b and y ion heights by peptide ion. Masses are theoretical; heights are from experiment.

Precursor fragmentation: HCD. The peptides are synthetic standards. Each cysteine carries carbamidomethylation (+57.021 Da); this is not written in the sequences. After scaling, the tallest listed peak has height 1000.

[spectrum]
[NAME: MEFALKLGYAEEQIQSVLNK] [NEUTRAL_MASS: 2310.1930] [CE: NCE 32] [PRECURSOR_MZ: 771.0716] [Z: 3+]
m/e	Abund	Annotation
147.113	157	y1+
261.090	1000	b2+
261.156	496	y2+
374.240	475	y3+
401.245	26	y7++
408.159	269	b3+
473.308	144	y4+
479.196	214	b4+
560.340	509	y5+
592.280	145	b5+
627.315	26	b11++
688.399	491	y6+
691.837	30	b12++
720.375	61	b6+
755.866	33	b13++
801.483	385	y7+
833.459	88	b7+
860.467	104	y15++
890.480	66	b8+
917.009	39	y16++
929.541	171	y8+
952.528	79	y17++
1026.062	94	y18++
1053.544	72	b9+
1058.584	139	y9+
1090.583	28	y19++
1124.581	98	b10+
1187.627	67	y10+
1253.623	86	b11+
1258.664	44	y11+
1382.666	65	b12+
1421.727	31	y12+
1478.749	93	y13+
1510.725	36	b13+
1591.833	57	y14+

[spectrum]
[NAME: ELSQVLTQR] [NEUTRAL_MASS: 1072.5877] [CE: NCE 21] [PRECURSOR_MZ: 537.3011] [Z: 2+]
m/e	Abund	Annotation
175.119	72	y1+
243.134	226	b2+
303.178	147	y2+
308.692	2	y5++
330.166	45	b3+
372.722	64	y6++
404.225	711	y3+
416.238	267	y7++
458.225	62	b4+
472.780	32	y8++
517.309	1000	y4+
557.293	146	b5+
616.378	468	y5+
670.377	76	b6+
744.436	135	y6+
771.425	15	b7+
831.468	523	y7+
899.483	8	b8+
944.552	2	y8+

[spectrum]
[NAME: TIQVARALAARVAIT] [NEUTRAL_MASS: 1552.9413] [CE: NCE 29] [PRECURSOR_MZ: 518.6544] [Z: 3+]
m/e	Abund	Annotation
120.066	38	y1+
215.139	88	b2+
233.150	7	y2+
335.206	4	b6++
343.198	21	b3+
370.724	6	b7++
427.266	2	b8++
442.266	3	b4+
462.785	1	b9++
498.303	3	b10++
521.330	7	y10++
556.849	62	y11++
559.356	2	y5+
576.354	5	b11++
606.383	176	y12++
625.888	4	b12++
630.393	12	y6+
661.407	88	b13++
670.412	1000	y13++
701.430	32	y7+
717.949	55	b14++
726.954	26	y14++
740.441	10	b7+
814.515	3	y8+
853.525	1	b8+
885.552	4	y9+

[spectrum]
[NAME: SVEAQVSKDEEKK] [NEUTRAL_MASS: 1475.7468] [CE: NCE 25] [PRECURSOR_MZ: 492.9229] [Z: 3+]
m/e	Abund	Annotation
147.113	12	y1+
187.108	165	b2+
267.150	1	y4++
275.208	19	y2+
316.150	14	b3+
324.664	1	y5++
387.187	3	b4+
388.711	2	y6++
404.250	4	y3+
432.227	7	y7++
472.738	1	b9++
481.761	11	y8++
515.246	3	b5+
533.293	6	y4+
545.791	22	y9++
581.309	114	y10++
601.780	2	b11++
614.314	2	b6+
645.830	1000	y11++
648.320	8	y5+
665.828	1	b12++
695.365	24	y12++
701.346	1	b7+
776.415	3	y6+
863.447	10	y7+
944.468	1	b9+
962.515	5	y8+
1073.511	1	b10+
1090.574	1	y9+
1202.554	1	b11+

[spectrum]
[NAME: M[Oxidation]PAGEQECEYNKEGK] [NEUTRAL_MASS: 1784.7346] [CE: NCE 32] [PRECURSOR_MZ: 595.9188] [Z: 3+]
m/e	Abund	Annotation
147.113	159	y1+
204.134	782	y2+
245.095	453	b2+
288.161	44	y5++
316.133	276	b3+
333.177	271	y3+
369.693	217	y6++
373.154	71	b4+
434.214	49	y7++
461.272	221	y4+
502.197	208	b5+
514.229	443	y8++
575.315	461	y5+
578.751	233	y9++
630.255	267	b6+
642.780	325	y10++
707.301	130	y11++
727.290	141	b12++
735.812	890	y12++
738.378	768	y6+
759.298	249	b7+
771.330	931	y13++
791.811	39	b13++
819.857	1000	y14++
867.421	479	y7+
919.328	32	b8+
1027.451	457	y8+
1048.371	61	b9+
1156.494	199	y9+
1284.552	39	y10+

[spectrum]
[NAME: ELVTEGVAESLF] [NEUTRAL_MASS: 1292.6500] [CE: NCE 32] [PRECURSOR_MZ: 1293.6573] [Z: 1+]
m/e	Abund	Annotation
166.086	71	y1+
243.134	750	b2+
279.170	86	y2+
342.202	357	b3+
443.250	270	b4+
566.282	67	y5+
572.293	239	b5+
629.314	1000	b6+
728.383	439	b7+
799.420	238	b8+
928.462	112	b9+

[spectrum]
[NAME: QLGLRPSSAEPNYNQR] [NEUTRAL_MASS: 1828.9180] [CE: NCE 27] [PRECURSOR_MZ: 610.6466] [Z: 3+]
m/e	Abund	Annotation
175.119	112	y1+
242.150	94	b2+
303.178	45	y2+
396.193	929	y6++
417.220	102	y3+
520.280	61	b10++
580.284	151	y4+
694.327	176	y5+
709.842	38	y12++
791.379	905	y6+
794.895	1000	y14++
839.473	30	b8+
851.437	153	y15++
910.510	42	b9+
920.422	48	y7+
1039.553	206	b10+

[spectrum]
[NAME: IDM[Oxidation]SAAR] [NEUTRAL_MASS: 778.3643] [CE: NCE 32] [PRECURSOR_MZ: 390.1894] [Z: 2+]
m/e	Abund	Annotation
175.119	429	y1+
229.118	242	b2+
246.156	127	y2+
317.193	150	y3+
376.154	28	b3+
404.225	552	y4+
551.261	502	y5+
666.288	1000	y6+